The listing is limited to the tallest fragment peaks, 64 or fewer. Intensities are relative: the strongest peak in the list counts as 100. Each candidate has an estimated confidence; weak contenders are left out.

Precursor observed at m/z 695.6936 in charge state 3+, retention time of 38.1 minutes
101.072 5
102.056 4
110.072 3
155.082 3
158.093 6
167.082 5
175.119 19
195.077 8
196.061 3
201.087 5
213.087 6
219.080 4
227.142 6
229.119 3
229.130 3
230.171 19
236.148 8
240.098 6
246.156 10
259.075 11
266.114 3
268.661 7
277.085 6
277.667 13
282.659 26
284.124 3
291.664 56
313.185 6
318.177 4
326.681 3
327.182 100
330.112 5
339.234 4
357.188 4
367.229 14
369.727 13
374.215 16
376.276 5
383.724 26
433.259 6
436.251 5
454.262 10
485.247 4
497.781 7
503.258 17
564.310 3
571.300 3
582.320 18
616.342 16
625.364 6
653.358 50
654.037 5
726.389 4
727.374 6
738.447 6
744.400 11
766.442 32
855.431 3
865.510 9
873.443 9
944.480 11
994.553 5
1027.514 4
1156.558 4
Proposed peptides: {"[TMT6plex]-HSQALVEM[Oxidation]AEQLEQAR": "99%"}
Molecular formula: C84[13C]4H146N25[15N]O30S | Calculated monoisotopic mass: 2084.0523 Da | Mass error: +3.2 ppm | Matched intensity: 86% | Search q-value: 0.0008 | Protein: Myosin-14 (Myh14, Q6URW6) | Residues: 1222-1237
Peak identities:
101.072: immonium Q
102.056: immonium E
110.072: immonium H
158.093: y1-NH3
175.119: y1
201.087: internal AE
219.080: internal M[Oxidation]A
229.119: internal VE
229.130: y2-NH3
230.171: cleaved tag
246.156: y2
259.075: internal EM[Oxidation]-H2O
277.085: internal EM[Oxidation]
282.659: b3-H2O 2+
291.664: b3 2+
313.185: internal QAL
318.177: b4-H2O 2+
327.182: b4 2+
339.234: a1
357.188: y3-NH3
367.229: b1
374.215: y3
383.724: b5 2+
433.259: b6 2+
436.251: b2-H2O
454.262: b2
485.247: y4-H2O
497.781: b7 2+
503.258: y4
564.310: b3-H2O
571.300: b8 2+
582.320: b3
616.342: y5
625.364: a4
653.358: b4
726.389: y6-H2O
727.374: y6-NH3
738.447: a5
744.400: y6
766.442: b5
855.431: y7-H2O
865.510: b6
873.443: y7
944.480: y8
994.553: b7
1027.514: y9-CH4SO
1156.558: y10-CH4SO

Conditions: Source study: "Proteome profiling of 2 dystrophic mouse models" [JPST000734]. Sampled organism(s): Mus musculus. Recorded for this sample: strain: C57BL/6 background; material: tibialis anterior muscle; health: mixed: healthy and Duchenne muscular dystrophy models; time: 16 weeks of age; multiplexed genotypes: wild type, mdx, mdx52 (3 mice each); fraction: IEF fraction 71. Peptides were generated by digestion with trypsin. The peptide ions were fragmented by HCD; the mass spectrometer was Q Exactive.